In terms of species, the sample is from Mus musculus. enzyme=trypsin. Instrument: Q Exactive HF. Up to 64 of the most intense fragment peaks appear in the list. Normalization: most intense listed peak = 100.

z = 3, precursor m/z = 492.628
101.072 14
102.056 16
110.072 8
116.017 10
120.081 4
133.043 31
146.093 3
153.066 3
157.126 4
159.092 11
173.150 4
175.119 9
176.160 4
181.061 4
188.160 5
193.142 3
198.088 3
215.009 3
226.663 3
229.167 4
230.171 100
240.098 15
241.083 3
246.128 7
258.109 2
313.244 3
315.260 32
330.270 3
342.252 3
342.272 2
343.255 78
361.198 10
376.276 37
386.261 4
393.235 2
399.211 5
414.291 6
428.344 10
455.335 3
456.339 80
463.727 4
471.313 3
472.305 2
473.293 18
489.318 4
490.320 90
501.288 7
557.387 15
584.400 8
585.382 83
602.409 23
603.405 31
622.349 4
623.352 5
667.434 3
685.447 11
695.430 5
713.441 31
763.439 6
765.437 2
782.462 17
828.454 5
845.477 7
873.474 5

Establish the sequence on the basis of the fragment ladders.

The precursor ion at m/z 492.628 carries charge 3+, so its neutral mass is 1474.862 Da.

Beginning at water plus a proton (19.018), read the y ions from the C-terminus:
y1 376.276: +357.258 = K(+229.16)
y2 490.320: +114.044 = N
y3 603.405: +113.085 = L/I
y4 763.439: +160.034 = C(+57.02)
Step from the final y ion to the whole peptide (MH+): 712.43 = unidentified residues

b ladder, starting at 1.007 for a proton, read from the N-terminus:
b1 343.255: +342.248 = L/I with the terminal +229.16
b2 456.339: +113.084 = L/I
b3 585.382: +129.043 = E
b4 713.441: +128.059 = Q
b5 873.474: +160.033 = C(+57.02)
From the final b ion to the full peptide (MH+, water subtracted): 584.38 = unidentified residues

This spectrum was matched to [TMT6plex]-IIEQC[Carbamidomethyl]LNK[TMT6plex], which has a computed mass of 1474.858 Da. Telling L from I takes more than these masses.

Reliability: very strong
Annotation: 230.171 = cleaved tag, 490.320 = y_2, 585.382 = b_3, 456.339 = b_2, 343.255 = b_1, 376.276 = y_1, 315.260 = a_1, 713.441 = b_4, 603.405 = y_3, 133.043 = immonium C(cam), 473.293 = y_2-NH3, 102.056 = immonium E, 240.098 = int EQ-H2O, 557.387 = a_3, 101.072 = immonium Q, 685.447 = a_4, 428.344 = a_2, 845.477 = a_5, 763.439 = y_4, 873.474 = b_5, 695.430 = b_4-H2O, 258.109 = int EQ